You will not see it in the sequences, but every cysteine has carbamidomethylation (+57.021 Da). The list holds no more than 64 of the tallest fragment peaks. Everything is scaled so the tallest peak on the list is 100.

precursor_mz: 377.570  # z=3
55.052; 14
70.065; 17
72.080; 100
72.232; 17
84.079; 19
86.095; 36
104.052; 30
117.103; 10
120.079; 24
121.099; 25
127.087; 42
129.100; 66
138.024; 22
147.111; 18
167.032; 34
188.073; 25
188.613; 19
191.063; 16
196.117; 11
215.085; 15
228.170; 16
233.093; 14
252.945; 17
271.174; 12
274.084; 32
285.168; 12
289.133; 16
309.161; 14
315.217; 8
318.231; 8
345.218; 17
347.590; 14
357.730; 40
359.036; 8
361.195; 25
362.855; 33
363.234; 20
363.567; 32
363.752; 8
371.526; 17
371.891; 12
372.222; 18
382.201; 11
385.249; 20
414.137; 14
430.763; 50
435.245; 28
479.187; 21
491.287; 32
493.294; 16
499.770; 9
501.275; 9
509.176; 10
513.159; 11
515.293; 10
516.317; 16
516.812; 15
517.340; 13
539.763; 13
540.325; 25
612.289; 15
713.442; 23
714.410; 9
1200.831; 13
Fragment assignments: Imm-P 70.065; Imm-V 72.080; Imm-K-NH3 84.079; Imm-L/I 86.095; Imm-F 120.079; b2-H2O(2+) 127.087; y1-H2O 129.100; y1 147.111; b2 271.174; prec-NH3(3+) 371.891; y7(2+) 430.763; b4 515.293; y8(2+) 516.317; y6 713.442
Proposed peptide: VK(carb)FPIKLDK
Confidence in the match: 85%
Not ruled out: something unlisted (15%)
Modified residues: carbamylation on K2; Source protein: Polyphenol oxidase (L484_012127, W9S222); Order taken from the database: I5-D8

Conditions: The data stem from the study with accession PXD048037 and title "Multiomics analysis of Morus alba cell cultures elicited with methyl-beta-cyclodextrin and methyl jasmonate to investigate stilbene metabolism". Derived from Morus alba. Experimental condition: material: suspension culture cells; extract: total protein, phenol extraction, tryptic digest. The protease here was trypsin. Spectra from 6550 iFunnel Q-TOF LC/MS, fragmentation method CID.